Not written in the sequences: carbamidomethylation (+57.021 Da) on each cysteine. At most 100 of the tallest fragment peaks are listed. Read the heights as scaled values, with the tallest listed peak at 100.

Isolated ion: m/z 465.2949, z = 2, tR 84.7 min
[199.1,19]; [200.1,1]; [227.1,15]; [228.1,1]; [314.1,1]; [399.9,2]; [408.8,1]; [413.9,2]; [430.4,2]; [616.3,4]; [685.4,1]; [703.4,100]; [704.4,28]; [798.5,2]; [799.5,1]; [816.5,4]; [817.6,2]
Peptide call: IISWGLLK
ID confidence: secure
Formula: C46H76N10O10
Monoisotopic mass: 928.5746 Da
Matched intensity: 95%
Cleavages seen: 4 of 7
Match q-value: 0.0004
Protein: ATP F0F1 synthase subunit alpha (FEF30_02985, A0ABD4SWP4)
Protein's organism: Mesomycoplasma hyopneumoniae
Precursor neutral mass: 928.575 Da
Fragment ions: a2 (199.1), b2 (227.1), y7-H2O²⁺ (399.9), y4 (430.4), y5 (616.3), y6 (703.4), y6 iso1 (704.4), y7-H2O (798.5), y7 (816.5), y7 iso1 (817.6)

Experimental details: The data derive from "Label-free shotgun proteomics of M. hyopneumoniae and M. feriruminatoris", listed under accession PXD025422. Organisms in this study: Mesomycoplasma hyopneumoniae 232 and Mycoplasma feriruminatoris. Sample conditions: strain: 232; material: cells; medium: Hayflick medium without glucose with 0.5% sodium pyruvate; time: 48 h growth. The protease used was trypsin. Data were collected with CID fragmentation on LTQ Orbitrap Velos. MS2 resolution: low (0.5 m/z tolerance).